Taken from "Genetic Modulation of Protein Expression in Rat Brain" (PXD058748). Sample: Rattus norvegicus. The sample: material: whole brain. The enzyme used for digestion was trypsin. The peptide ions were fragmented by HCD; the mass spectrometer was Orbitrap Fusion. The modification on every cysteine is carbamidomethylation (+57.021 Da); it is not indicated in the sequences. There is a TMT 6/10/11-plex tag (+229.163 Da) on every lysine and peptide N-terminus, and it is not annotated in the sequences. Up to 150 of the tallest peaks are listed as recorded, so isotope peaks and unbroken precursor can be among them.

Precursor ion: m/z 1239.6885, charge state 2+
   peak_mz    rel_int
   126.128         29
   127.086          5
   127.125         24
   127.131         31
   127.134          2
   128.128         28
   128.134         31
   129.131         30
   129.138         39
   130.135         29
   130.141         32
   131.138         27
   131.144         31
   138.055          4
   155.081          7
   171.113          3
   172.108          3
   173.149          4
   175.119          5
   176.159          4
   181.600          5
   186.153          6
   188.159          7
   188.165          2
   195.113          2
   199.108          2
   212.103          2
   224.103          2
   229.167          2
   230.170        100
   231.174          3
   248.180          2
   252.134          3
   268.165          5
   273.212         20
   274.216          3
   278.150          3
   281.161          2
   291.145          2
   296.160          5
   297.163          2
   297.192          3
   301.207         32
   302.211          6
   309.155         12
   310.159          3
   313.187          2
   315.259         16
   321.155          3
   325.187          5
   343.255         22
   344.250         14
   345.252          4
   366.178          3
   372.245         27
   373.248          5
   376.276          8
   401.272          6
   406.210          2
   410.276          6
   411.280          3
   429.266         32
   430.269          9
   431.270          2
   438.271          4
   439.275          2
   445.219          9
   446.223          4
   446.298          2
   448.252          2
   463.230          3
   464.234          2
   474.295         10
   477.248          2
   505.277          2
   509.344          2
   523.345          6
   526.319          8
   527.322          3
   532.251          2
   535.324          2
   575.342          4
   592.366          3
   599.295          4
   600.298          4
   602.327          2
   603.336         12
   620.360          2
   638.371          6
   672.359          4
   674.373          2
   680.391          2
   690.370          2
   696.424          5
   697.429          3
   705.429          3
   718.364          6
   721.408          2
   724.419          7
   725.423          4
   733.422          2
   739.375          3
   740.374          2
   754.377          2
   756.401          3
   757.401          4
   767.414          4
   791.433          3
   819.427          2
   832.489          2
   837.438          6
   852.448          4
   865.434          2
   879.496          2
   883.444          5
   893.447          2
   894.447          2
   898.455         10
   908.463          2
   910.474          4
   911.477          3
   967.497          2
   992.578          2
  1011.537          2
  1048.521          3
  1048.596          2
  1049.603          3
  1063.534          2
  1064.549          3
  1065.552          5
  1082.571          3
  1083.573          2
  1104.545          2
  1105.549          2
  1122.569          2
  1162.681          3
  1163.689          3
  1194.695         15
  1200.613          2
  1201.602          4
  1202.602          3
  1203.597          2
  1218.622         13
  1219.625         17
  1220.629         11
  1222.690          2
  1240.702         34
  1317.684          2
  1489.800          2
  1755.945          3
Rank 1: AAGPPTPGLGLVPGPGPGPGPGSVSR (high)
Mods: only the fixed ones | Precursor error: +1.3 ppm | Explained intensity: 68% | Bonds covered: 16 of 25 | From protein: Protein bassoon (Bsn, O88778) | Location: 50-75
What each peak is: 230.17 intact tag, 129.14 reporter ion, 130.14 reporter ion, 429.27 b3, 301.21 b1, 128.13 reporter ion, 127.13 reporter ion, 131.14 reporter ion, 129.13 reporter ion, 130.14 reporter ion, 126.13 reporter ion, 128.13 reporter ion, 131.14 reporter ion, 372.25 b2, 127.13 reporter ion, 273.21 a1, 1219.63 y14 isotope, 344.25 a2, 1218.62 y14, 309.16 internal-PGPG, 1220.63 y14 2nd isotope, 430.27 b3 isotope, 526.32 b4, 724.42 b6, 302.21 b1 isotope, 401.27 a3, 296.16 internal-PPT, 325.19 internal-PGLG, 373.25 b2 isotope, 175.12 y1, 268.17 internal-PGL, 696.42 a6, 1201.60 y14-NH3, 725.42 b6 isotope, 910.47 y10, 438.27 internal-PGLGL, 345.25 a2 isotope, 231.17 intact tag isotope, 463.23 internal-PGPGPG, 527.32 b4 isotope, 278.15 internal-PPT-H2O, 697.43 a6 isotope, 1064.55 y12, 274.22 a1 isotope, 739.38 y8-NH3, 252.13 internal-GPP, 1202.60 y14-NH3 isotope, 310.16 internal-PGPG isotope, 756.40 y8, 911.48 y10 isotope, 212.10 internal-GPG, 602.33 y6, 439.28 internal-PGLGL isotope, 893.45 y10-NH3, 448.25 y4, 406.21 internal-PGPGP, 464.23 internal-PGPGPG isotope, 1317.68 y15, 1048.60 b10, 431.27 b3 2nd isotope, 894.45 y10-NH3 isotope, 127.13 reporter ion, 297.16 internal-PPT isotope, 1105.55 y13-NH3 isotope, 967.50 y11, 505.28 y5, 740.37 y8-NH3 isotope, 1104.55 y13-NH3, 1200.61 y14-H2O, 1203.60 y14-NH3 2nd isotope